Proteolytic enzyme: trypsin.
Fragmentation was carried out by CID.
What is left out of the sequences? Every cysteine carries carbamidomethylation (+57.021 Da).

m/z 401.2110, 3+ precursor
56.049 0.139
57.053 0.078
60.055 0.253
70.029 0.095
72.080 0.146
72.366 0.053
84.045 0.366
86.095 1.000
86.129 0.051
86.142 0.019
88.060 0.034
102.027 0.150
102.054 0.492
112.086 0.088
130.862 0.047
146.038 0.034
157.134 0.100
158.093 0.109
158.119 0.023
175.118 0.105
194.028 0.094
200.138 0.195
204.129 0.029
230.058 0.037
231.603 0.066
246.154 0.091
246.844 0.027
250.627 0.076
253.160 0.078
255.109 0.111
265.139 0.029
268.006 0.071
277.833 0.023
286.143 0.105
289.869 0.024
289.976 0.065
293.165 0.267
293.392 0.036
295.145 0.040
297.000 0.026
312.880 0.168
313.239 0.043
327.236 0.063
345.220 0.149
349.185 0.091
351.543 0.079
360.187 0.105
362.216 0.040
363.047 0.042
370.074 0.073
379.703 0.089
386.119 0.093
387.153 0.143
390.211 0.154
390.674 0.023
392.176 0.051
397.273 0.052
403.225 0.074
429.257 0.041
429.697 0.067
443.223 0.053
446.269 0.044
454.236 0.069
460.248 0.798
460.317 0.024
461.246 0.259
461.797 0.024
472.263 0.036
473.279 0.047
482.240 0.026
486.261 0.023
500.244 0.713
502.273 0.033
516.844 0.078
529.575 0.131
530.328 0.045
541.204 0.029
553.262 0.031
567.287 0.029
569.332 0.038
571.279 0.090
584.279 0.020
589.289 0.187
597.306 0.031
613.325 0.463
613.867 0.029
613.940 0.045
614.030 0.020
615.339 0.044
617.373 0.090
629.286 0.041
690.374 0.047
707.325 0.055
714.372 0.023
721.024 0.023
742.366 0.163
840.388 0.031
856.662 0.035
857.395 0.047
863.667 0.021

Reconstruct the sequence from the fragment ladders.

Precursor: m/z 401.2110; charge: 3+; neutral mass: 1200.611 Da.

Beginning at water plus a proton (19.018), read the y ions from the C-terminus:
y1 175.118: +156.100 = R
y2 246.154: +71.036 = A
y3 345.220: +99.066 = V
y4 460.248: +115.028 = D
y5 589.289: +129.041 = E
How far from the last y ion to MH+? 612.33 = a gap, left open

b ladder, read from the N-terminal end, beginning with a proton (1.007):
b? 500.244: +499.237 = a gap, left open
b? 613.325: +113.081 = L/I
b? 742.366: +129.041 = E
b? 857.395: +115.029 = D
From the last b ion to the whole peptide (MH+, less water): 326.21 = a gap, left open

Together the steps give <499.237>LEDVAR, with each open stretch written as its mass. L = Leu or Ile.

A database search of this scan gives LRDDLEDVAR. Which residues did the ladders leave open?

LRDD weighs 499.239, for the gap of 499.237.
The peptide's calculated mass is 1200.610 Da.

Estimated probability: 99%
Fragment matches:
* 86.095 = imm(L/I)
* 460.248 = y4
* 500.244 = b4
* 102.054 = imm(E)
* 613.325 = b5
* 84.045 = imm(E-H2O)
* 589.289 = y5
* 742.366 = b6
* 345.220 = y3
* 72.080 = imm(V)
* 158.093 = y1-NH3
* 286.143 = y5-H2O(2+)
* 175.118 = y1
* 246.154 = y2
* 571.279 = y5-H2O
* 112.086 = imm(R-NH3)
* 253.160 = b2-NH3
* 250.627 = b4(2+)
* 443.223 = y4-NH3
* 857.395 = b7
* 295.145 = y5(2+)
* 714.372 = a6